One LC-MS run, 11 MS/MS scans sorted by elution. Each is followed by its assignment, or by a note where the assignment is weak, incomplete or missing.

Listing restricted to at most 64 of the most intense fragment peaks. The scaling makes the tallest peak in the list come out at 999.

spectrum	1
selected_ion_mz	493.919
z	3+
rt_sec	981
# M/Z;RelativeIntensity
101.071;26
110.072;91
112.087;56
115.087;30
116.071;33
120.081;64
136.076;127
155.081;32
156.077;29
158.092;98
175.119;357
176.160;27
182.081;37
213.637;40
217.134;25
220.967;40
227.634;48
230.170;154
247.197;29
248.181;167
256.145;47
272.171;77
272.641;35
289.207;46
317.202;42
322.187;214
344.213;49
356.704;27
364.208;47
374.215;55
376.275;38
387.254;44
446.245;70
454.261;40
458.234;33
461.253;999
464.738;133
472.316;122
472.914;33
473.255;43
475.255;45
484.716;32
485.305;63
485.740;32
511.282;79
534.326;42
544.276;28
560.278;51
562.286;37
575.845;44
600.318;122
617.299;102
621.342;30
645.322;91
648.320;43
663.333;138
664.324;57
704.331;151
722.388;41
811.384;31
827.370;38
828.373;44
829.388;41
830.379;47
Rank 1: (+229.16)-NMSTLSGGEAQR (prob. 0.99)
Modifications: a TMT 6/10/11-plex tag on the N-terminus | Calculated monoisotopic mass: 1478.7350 Da | Explained intensity: 28% | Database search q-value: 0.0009
What each peak is:
101.071 → immonium Q
112.087 → immonium R-NH3
158.092 → y1-NH3
175.119 → y1
230.170 → intact tag
344.213 → b1
374.215 → y3
475.255 → b2
544.276 → b3-H2O
560.278 → y5
562.286 → b3
617.299 → y6
645.322 → b4-H2O
663.333 → b4
704.331 → y7

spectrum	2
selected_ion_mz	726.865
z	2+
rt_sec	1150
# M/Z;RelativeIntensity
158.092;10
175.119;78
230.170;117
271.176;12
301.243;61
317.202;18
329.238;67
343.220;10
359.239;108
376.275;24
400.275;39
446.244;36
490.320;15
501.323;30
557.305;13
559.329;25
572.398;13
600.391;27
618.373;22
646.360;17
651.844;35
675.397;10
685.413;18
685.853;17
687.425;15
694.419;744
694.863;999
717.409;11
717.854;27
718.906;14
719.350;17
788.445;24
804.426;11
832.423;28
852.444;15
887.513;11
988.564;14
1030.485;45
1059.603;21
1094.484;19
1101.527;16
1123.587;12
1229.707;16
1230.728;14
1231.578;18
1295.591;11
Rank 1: (+229.16)-SELSGEM(+15.99)DAIR (prob. 0.90)
Modifications: a TMT 6/10/11-plex tag on the N-terminus and oxidation on M7 | Calculated monoisotopic mass: 1451.7129 Da | Explained intensity: 54% | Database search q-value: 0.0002
What each peak is:
158.092 → y1-NH3
175.119 → y1
230.170 → intact tag
271.176 → y2-NH3
317.202 → b1
359.239 → y3
446.244 → b2
557.305 → y5-CH4SO
559.329 → b3
646.360 → b4
694.863 → precursor-CH4SO(2+)
717.854 → precursor-H2O(2+)
804.426 → a6
832.423 → b6
1030.485 → b8-CH4SO
1094.484 → b8
1101.527 → b9-CH4SO

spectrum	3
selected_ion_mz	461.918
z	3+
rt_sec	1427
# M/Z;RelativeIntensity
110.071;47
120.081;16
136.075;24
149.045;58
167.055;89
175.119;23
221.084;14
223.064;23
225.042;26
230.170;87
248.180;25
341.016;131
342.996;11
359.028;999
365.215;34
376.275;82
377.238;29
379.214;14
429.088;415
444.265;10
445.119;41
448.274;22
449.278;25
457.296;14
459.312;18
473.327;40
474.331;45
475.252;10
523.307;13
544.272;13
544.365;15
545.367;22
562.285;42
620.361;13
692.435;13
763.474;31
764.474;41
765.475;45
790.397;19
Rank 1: (+229.16)-GMGSIDAM(+15.99)K(+229.16) (prob. 0.90)
Modifications: a TMT 6/10/11-plex tag on the N-terminus, oxidation on M8 and a TMT 6/10/11-plex tag on K9 | Calculated monoisotopic mass: 1382.7304 Da | Explained intensity: 11% | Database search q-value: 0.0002
What each peak is:
230.170 → intact tag
376.275 → y1
459.312 → y2-CH4SO
475.252 → b3
523.307 → y2
544.272 → b4-H2O
562.285 → b4
790.397 → b6

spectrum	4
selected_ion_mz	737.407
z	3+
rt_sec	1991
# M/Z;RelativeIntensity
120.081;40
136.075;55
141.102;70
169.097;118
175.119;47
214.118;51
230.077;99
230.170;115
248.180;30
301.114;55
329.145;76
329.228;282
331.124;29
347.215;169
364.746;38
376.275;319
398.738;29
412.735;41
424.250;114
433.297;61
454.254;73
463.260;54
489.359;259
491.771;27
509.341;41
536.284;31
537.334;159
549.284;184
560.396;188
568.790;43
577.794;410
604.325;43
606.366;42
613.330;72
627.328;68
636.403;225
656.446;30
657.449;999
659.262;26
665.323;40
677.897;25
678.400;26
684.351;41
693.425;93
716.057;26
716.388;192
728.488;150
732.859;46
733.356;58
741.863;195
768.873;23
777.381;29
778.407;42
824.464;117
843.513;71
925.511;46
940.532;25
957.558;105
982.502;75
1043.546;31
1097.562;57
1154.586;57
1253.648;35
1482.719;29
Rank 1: (+229.16)-GHLVGMTGDGVNDAPALK(+229.16) (prob. 0.99)
Modifications: a TMT 6/10/11-plex tag on the N-terminus and a TMT 6/10/11-plex tag on K18 | Calculated monoisotopic mass: 2209.1931 Da | Explained intensity: 85% | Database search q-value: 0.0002
What each peak is:
141.102 → internal-AP-CO
169.097 → internal-AP
214.118 → internal-VN
230.077 → internal-ND
230.170 → intact tag
301.114 → internal-NDA
329.145 → internal-VND
329.228 → y4(2+)
331.124 → internal-TGDG
347.215 → b5(2+)
364.746 → y5(2+)
376.275 → y1
412.735 → b6(2+)
424.250 → b2
454.254 → b7-H2O(2+)
463.260 → b7(2+)
489.359 → y2
491.771 → b8(2+)
509.341 → a3
537.334 → b3
549.284 → b9(2+)
560.396 → y3
568.790 → b10-H2O(2+)
577.794 → b10(2+)
627.328 → b11(2+)
636.403 → b4
657.449 → y4
684.351 → b12(2+)
693.425 → b5
728.488 → y5
732.859 → b13-H2O(2+)
733.356 → b13-NH3(2+)
741.863 → b13(2+)
768.873 → b14-NH3(2+)
777.381 → b14(2+)
824.464 → b6
843.513 → y6
925.511 → b7
940.532 → y7-NH3
957.558 → y7
1097.562 → b9
1154.586 → b10
1253.648 → b11
1482.719 → b13

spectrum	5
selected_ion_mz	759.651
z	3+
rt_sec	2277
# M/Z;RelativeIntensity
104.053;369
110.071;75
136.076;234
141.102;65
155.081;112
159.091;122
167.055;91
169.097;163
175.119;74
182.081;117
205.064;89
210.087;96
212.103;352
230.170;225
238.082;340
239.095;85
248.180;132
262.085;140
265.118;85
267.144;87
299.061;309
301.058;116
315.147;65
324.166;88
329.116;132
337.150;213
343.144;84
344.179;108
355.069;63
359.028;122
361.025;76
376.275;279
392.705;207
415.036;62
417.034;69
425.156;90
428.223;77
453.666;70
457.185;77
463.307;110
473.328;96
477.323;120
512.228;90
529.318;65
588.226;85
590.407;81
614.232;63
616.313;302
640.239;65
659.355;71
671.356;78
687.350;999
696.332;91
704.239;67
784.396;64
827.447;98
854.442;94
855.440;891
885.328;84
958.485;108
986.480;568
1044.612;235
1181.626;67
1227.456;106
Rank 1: (+229.16)-EEGAAPAMPGGMGGMGGM(+15.99)GGM(+15.99)Y (prob. 0.65); alternatively (+229.16)-EEGAAPAMPGGM(+15.99)GGMGGMGGM(+15.99)Y (prob. 0.15); alternatively (+229.16)-EEGAAPAMPGGMGGM(+15.99)GGMGGM(+15.99)Y (prob. 0.10)
What each peak is, taking the likeliest candidate:
104.053 → immonium M
136.076 → immonium Y
182.081 → y1
212.103 → internal-PGG
230.170 → intact tag
262.085 → internal-GGM(+15.99)
265.118 → y2-CH4SO
329.116 → y2
343.144 → internal-MPGG
457.185 → internal-PGGMGG
616.313 → b4
640.239 → y7-CH4SO
659.355 → a5
687.350 → b5
704.239 → y7
784.396 → b6
827.447 → a7
855.440 → b7
885.328 → y10-CH4SO
958.485 → a8
986.480 → b8
1227.456 → y14-CH4SO

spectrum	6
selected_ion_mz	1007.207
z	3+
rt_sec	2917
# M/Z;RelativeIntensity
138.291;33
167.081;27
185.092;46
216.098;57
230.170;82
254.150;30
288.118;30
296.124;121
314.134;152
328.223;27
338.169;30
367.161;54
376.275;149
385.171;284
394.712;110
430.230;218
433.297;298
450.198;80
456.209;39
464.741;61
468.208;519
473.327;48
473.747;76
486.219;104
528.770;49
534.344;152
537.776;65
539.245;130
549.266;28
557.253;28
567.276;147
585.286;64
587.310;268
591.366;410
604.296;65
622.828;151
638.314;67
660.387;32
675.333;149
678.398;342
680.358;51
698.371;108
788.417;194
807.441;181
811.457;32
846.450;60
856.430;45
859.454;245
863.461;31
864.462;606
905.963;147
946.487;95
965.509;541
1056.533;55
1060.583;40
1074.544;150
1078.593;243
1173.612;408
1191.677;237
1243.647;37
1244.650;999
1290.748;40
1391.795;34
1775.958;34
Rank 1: (+229.16)-DC(+57.02)VALASQVAPSEATVLITGESGTGK(+229.16) (prob. 0.99)
Modifications: a TMT 6/10/11-plex tag on the N-terminus, carbamidomethylation on C2 and a TMT 6/10/11-plex tag on K26 | Calculated monoisotopic mass: 3018.5949 Da | Explained intensity: 72% | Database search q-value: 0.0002
What each peak is:
167.081 → internal-PS-H2O
185.092 → internal-PS
216.098 → internal-SQ
230.170 → intact tag
288.118 → internal-SEA
296.124 → internal-PSE-H2O
314.134 → internal-PSE
328.223 → internal-LIT
376.275 → y1
385.171 → internal-APSE
433.297 → y2
486.219 → internal-PSEAT
534.344 → y3
585.286 → internal-PSEATV
591.366 → y4
604.296 → b3
660.387 → y5-H2O
675.333 → b4
678.398 → y5
788.417 → b5
807.441 → y6
846.450 → y7-H2O
859.454 → b6
864.462 → y7
946.487 → b7
965.509 → y8
1056.533 → b8-H2O
1060.583 → y9-H2O
1074.544 → b8
1078.593 → y9
1173.612 → b9
1191.677 → y10
1244.650 → b10
1290.748 → y11
1391.795 → y12
1775.958 → y16

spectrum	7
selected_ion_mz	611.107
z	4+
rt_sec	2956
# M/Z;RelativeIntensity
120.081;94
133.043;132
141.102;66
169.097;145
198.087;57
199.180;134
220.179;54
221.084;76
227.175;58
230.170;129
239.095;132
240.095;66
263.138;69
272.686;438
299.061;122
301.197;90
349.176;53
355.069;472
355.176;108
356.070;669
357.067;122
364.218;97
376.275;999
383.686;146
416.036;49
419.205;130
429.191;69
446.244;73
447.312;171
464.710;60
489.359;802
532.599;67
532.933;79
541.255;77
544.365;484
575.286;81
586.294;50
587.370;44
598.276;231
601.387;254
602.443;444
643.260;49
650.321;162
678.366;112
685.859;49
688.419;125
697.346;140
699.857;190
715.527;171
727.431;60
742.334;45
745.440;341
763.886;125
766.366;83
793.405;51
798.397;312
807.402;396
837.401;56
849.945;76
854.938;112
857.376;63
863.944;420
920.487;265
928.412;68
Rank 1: (+229.16)-TDEPLDRDQVQSLLLLK(+229.16) (prob. 0.99)
Modifications: a TMT 6/10/11-plex tag on the N-terminus and a TMT 6/10/11-plex tag on K17 | Calculated monoisotopic mass: 2440.3943 Da | Explained intensity: 44% | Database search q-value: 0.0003
What each peak is:
199.180 → internal-LL-CO
227.175 → internal-LL
230.170 → intact tag
376.275 → y1
446.244 → b2
489.359 → y2
575.286 → b3
586.294 → b8(2+)
602.443 → y3
650.321 → b9(2+)
699.857 → b10(2+)
715.527 → y4
763.886 → b11(2+)
798.397 → b12-H2O(2+)
807.402 → b12(2+)
854.938 → b13-H2O(2+)
863.944 → b13(2+)
920.487 → b14(2+)

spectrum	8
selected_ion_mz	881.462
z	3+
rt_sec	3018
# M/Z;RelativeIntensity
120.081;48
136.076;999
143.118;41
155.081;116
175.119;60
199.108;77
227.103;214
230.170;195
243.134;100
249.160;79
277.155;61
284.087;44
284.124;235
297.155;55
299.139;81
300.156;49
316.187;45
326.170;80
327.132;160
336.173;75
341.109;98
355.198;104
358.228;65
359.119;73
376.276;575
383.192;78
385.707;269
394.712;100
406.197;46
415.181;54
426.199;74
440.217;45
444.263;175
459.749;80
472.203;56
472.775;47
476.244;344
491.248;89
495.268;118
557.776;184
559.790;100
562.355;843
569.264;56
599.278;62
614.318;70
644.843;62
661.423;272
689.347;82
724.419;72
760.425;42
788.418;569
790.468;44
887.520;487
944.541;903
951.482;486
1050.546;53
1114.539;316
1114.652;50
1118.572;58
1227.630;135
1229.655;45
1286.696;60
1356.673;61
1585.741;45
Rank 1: (+229.16)-M(+15.99)NPTVYYIEGDGIGPEVWK(+229.16) (prob. 0.99)
Modifications: a TMT 6/10/11-plex tag on the N-terminus, oxidation on M1 and a TMT 6/10/11-plex tag on K19 | Calculated monoisotopic mass: 2641.3504 Da | Explained intensity: 78% | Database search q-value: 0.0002
What each peak is:
136.076 → immonium Y
155.081 → internal-GP
199.108 → internal-PT
227.103 → internal-PE
230.170 → intact tag
243.134 → internal-IE
249.160 → internal-YI-CO
277.155 → internal-YI
284.124 → internal-GPE
299.139 → internal-YY-CO
300.156 → internal-IEG
326.170 → internal-PEV
327.132 → internal-YY
359.119 → internal-EGDG
376.276 → y1
383.192 → internal-GPEV
406.197 → internal-YIE
415.181 → internal-IEGD
440.217 → internal-YYI
444.263 → y5(2+)
472.775 → y6(2+)
491.248 → b2
562.355 → y2
569.264 → internal-YYIE
661.423 → y3
689.347 → b4
724.419 → b5-CH4SO
760.425 → a5
788.418 → b5
790.468 → y4
887.520 → y5
944.541 → y6
951.482 → b6
1050.546 → b7-CH4SO
1114.539 → b7
1114.652 → y8
1227.630 → b8
1286.696 → y10
1356.673 → b9
1585.741 → b12

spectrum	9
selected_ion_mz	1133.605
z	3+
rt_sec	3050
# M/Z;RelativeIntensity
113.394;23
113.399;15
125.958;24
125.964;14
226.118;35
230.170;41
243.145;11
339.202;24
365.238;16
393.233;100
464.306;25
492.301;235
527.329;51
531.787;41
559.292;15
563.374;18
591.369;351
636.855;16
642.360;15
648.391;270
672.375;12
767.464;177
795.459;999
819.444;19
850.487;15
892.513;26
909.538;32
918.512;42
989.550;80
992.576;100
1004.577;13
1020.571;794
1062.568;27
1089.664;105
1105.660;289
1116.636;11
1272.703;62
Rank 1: (+229.16)-VDDIFVAPGNGGTAGIAENVPIPDSHVPALAR (prob. 0.90)
Modifications: a TMT 6/10/11-plex tag on the N-terminus | Calculated monoisotopic mass: 3397.7833 Da | Explained intensity: 10% | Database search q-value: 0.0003
What each peak is:
230.170 → intact tag
527.329 → y5
531.787 → y10(2+)
559.292 → b3
636.855 → y12(2+)
672.375 → b4
819.444 → b5
850.487 → y8
918.512 → b6
989.550 → b7
1062.568 → y10
1272.703 → y12

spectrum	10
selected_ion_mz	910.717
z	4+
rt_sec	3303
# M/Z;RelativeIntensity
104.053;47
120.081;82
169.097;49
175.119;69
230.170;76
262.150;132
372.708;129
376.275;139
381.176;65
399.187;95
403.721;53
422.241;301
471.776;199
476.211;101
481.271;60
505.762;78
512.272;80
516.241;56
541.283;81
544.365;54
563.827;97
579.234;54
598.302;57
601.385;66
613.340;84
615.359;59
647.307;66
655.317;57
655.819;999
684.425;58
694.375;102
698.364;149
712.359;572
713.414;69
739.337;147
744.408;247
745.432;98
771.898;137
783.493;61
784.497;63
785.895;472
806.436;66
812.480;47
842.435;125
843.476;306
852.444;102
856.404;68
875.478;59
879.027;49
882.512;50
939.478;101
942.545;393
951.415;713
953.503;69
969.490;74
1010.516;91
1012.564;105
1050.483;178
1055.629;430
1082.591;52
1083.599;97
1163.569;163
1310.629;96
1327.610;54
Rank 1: (+229.16)-VSQAEVVIPATELSEQISMAGMEASGTGNM(+15.99)K(+229.16) (prob. 0.90)
Modifications: a TMT 6/10/11-plex tag on the N-terminus, oxidation on M30 and a TMT 6/10/11-plex tag on K31 | Calculated monoisotopic mass: 3638.8247 Da | Explained intensity: 27% | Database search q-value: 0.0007
What each peak is:
104.053 → immonium M
230.170 → intact tag
376.275 → y1
399.187 → internal-PATE
505.762 → y8(2+)
512.272 → internal-PATEL
694.375 → y4
744.408 → b5
843.476 → b6
852.444 → y6
856.404 → y15-H2O(2+)
875.478 → y7-CH4SO
939.478 → y7
942.545 → b7
1010.516 → y8
1055.629 → b8
1327.610 → y11

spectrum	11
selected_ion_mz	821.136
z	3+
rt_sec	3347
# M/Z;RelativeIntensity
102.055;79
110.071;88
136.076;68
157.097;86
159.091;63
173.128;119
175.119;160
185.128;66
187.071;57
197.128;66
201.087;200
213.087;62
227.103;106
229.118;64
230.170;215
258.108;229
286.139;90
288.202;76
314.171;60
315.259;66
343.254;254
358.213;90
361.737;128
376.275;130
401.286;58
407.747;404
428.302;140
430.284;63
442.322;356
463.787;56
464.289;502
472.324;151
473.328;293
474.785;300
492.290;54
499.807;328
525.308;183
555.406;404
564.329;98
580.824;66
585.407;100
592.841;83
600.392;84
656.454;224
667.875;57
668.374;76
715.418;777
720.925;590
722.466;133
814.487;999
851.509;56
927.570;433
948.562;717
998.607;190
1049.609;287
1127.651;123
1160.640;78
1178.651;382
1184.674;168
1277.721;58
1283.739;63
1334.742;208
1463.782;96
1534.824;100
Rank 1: (+229.16)-SLGLDVIAEGVETPEHLALLR (prob. 0.98)
Modifications: a TMT 6/10/11-plex tag on the N-terminus | Calculated monoisotopic mass: 2460.3791 Da | Explained intensity: 63% | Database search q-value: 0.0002
What each peak is:
102.055 → immonium E
110.071 → immonium H
157.097 → internal-GV
175.119 → y1
185.128 → internal-IA
187.071 → internal-EG
201.087 → internal-AE
227.103 → internal-PE
229.118 → internal-LD
230.170 → intact tag
258.108 → internal-AEG
286.139 → internal-GLD
288.202 → y2
314.171 → internal-IAE
361.737 → y6(2+)
401.286 → y3
430.284 → b2
472.324 → y4
474.785 → y8(2+)
525.308 → y9(2+)
580.824 → y10-H2O(2+)
585.407 → y5
600.392 → b4
667.875 → y12(2+)
668.374 → y12(2+) isotope
715.418 → b5
722.466 → y6
814.487 → b6
851.509 → y7
927.570 → b7
948.562 → y8
998.607 → b8
1049.609 → y9
1127.651 → b9
1160.640 → y10-H2O
1178.651 → y10
1184.674 → b10
1277.721 → y11
1283.739 → b11
1334.742 → y12
1463.782 → y13
1534.824 → y14

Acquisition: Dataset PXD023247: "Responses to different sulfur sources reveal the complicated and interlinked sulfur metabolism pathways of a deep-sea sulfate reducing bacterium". The sample derives from Oceanidesulfovibrio marinus. Sample conditions: run type: fraction series; strain: CS1; material: cells. Digested with trypsin. The instrument in this experiment was Q Exactive Plus; ions were fragmented by HCD.